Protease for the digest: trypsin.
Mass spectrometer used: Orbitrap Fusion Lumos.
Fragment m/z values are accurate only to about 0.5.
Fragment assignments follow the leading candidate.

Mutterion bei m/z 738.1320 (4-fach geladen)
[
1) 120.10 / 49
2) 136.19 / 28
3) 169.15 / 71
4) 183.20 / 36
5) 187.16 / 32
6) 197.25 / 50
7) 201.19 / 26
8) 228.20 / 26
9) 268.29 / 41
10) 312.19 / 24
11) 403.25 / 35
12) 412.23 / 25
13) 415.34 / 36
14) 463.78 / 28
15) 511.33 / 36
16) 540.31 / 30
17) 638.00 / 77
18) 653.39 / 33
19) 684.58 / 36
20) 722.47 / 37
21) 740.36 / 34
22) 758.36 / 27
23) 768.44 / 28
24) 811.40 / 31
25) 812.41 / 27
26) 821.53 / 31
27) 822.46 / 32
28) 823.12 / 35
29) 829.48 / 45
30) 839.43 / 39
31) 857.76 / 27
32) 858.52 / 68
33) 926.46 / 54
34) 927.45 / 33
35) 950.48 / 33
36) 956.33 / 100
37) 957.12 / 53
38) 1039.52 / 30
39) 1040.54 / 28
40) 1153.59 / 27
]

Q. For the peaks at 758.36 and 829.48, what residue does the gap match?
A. For a gap of 71.12, the match is alanine (A), with residue mass 71.04.

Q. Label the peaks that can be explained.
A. 120.10 Imm-F | 201.19 b2 | 312.19 b3-NH3 | 403.25 y3 | 412.23 b4-H2O | 463.78 y8 2+ or b9 2+ | 511.33 b5-H2O | 540.31 y4 | 638.00 y17 3+ | 653.39 y5 | 684.58 y12 2+ | 758.36 b7 | 768.44 y6 | 811.40 b8-H2O | 822.46 y14 2+ | 829.48 b8 | 839.43 y7 | 857.76 y15 2+ | 926.46 y8 or b9 | 956.33 y17 2+ or b18 2+ | 1039.52 y9 | 1153.59 y10

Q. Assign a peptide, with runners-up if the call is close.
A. {"VTQTVNDAPLPVAFETLNLSADLHNNR": "firm, 99%"}

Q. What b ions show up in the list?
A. b2, b7 and b8.

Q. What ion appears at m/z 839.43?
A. The signal at m/z 839.43 is annotated y7: the last 7 residues (ADLHNNR), charge 1+.

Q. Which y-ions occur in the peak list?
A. y3, y4, y5, y6, y7, y9, y10, y12, y14, y15 and y17.

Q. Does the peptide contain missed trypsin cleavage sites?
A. No site was missed.